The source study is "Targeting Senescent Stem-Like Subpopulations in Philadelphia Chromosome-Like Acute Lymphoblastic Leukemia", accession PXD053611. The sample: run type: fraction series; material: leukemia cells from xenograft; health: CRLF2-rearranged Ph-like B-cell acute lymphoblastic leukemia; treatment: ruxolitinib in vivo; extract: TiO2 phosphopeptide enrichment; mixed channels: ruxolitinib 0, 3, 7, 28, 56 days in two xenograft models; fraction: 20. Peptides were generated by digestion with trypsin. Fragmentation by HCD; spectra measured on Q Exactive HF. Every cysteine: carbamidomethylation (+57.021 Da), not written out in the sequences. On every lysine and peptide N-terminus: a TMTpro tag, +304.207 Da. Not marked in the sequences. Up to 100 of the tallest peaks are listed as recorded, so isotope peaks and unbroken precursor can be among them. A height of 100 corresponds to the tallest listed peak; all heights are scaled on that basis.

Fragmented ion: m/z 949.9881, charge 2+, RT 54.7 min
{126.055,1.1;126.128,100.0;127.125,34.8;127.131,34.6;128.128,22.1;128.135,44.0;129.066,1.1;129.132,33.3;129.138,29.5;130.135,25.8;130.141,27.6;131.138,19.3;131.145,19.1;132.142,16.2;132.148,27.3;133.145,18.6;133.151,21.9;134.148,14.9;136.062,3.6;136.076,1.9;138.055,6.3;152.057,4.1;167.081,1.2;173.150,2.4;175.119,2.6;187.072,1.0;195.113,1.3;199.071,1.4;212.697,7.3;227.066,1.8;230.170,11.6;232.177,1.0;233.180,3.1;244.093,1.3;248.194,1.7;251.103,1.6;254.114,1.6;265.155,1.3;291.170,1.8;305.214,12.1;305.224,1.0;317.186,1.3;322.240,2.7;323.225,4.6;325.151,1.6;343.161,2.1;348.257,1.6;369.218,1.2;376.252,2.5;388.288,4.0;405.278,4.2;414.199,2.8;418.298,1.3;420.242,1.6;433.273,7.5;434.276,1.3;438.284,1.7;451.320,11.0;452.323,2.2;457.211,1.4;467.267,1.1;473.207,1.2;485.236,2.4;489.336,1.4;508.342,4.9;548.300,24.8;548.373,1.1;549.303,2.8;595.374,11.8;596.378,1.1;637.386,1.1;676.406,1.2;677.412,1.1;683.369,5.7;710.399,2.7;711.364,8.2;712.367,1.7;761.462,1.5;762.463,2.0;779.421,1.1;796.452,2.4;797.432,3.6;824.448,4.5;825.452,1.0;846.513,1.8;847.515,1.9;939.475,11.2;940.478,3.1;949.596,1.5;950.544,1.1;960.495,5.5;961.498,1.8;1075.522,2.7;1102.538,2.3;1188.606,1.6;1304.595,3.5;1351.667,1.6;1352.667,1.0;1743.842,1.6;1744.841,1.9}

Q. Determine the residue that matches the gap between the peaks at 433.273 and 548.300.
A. Gap 115.027: aspartate (D), residue mass 115.027.

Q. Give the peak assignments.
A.
  451.320 y(1) +K
  508.342 y(2) +G
  595.374 y(3) +S
  710.399 y(4) +D
  797.432 y(5) +S
  960.495 y(6) +Y
  1075.522 y(7) +D
  1188.606 y(8) +I
  1351.667 y(9) +Y
  433.273 b(1) +Q
  548.300 b(2) +D
  711.364 b(3) +Y
  824.448 b(4) +I
  939.475 b(5) +D
  1102.538 b(6) +Y
  1304.595 b(8) +SD
  779.421 y(5)-18
  405.278 a(1)
  683.369 a(3)
  796.452 a(4)
  251.103 internal YS
  136.076 Imm-Y
  305.214 whole tag
  126.128 reporter ion
  127.125 reporter ion
  127.131 reporter ion
  128.128 reporter ion
  128.135 reporter ion
  129.132 reporter ion
  129.138 reporter ion
  130.135 reporter ion
  130.141 reporter ion
  131.138 reporter ion
  131.145 reporter ion
  132.142 reporter ion
  132.148 reporter ion
  133.145 reporter ion
  133.151 reporter ion
  134.148 reporter ion
  434.276 b(1) 13C
  452.323 y(1) 13C
  549.303 b(2) 13C
  596.378 y(3) 13C
  712.367 b(3) 13C
  825.452 b(4) 13C
  940.478 b(5) 13C
  961.498 y(6) 13C
  1352.667 y(9) 13C

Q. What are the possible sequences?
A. QDYIDYSDSGK, probability 99%

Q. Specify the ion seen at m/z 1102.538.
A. It is b(6) at m/z 1102.538: the first 6 residues (QDYIDY), charge 1+.